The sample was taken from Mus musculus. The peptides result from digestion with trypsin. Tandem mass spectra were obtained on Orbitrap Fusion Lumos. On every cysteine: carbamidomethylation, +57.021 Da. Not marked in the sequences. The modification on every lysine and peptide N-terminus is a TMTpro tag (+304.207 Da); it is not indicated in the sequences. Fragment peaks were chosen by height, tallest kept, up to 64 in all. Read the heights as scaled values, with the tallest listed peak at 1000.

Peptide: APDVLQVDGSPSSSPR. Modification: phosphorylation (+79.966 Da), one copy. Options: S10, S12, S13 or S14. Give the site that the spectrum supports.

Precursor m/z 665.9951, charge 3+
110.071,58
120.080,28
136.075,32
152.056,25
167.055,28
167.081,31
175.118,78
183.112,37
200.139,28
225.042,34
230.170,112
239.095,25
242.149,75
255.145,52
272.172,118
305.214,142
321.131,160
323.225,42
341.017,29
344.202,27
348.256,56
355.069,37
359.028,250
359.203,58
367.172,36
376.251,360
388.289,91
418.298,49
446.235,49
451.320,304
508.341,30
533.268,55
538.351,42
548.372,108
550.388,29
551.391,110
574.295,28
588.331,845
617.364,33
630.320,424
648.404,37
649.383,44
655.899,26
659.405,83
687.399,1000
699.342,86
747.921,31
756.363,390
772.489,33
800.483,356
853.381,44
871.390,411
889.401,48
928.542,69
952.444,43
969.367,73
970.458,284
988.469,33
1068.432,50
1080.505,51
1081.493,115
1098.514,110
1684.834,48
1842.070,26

On the basis of y5 at 533.268 and y6 at 630.320, the site that fits is S10, not S12. Compatible with y4 at 446.235, y5 at 533.268 and y6 at 630.320: S10. Not compatible: S13. When tested against y3 at 359.203, y5 at 533.268 and y6 at 630.320, the placement at S10 holds and the placement at S14 does not. The site is S10, that is, APDVLQVDGS(+79.97)PSSSPR.

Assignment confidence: high
Fragment ions: [(175.118, "y1"), (242.149, "internal-LQ"), (255.145, "y2-NH3"), (272.172, "y2"), (305.214, "tag ion"), (348.256, "a1"), (359.203, "y3"), (376.251, "b1"), (446.235, "y4"), (533.268, "y5"), (588.331, "b3"), (630.320, "y6"), (659.405, "a4"), (687.399, "b4"), (699.342, "y7-H3PO4"), (756.363, "y8-H3PO4"), (772.489, "a5"), (800.483, "b5"), (871.390, "y9-H3PO4"), (928.542, "b6"), (969.367, "y9"), (970.458, "y10-H3PO4"), (1068.432, "y10"), (1098.514, "y11-H3PO4")]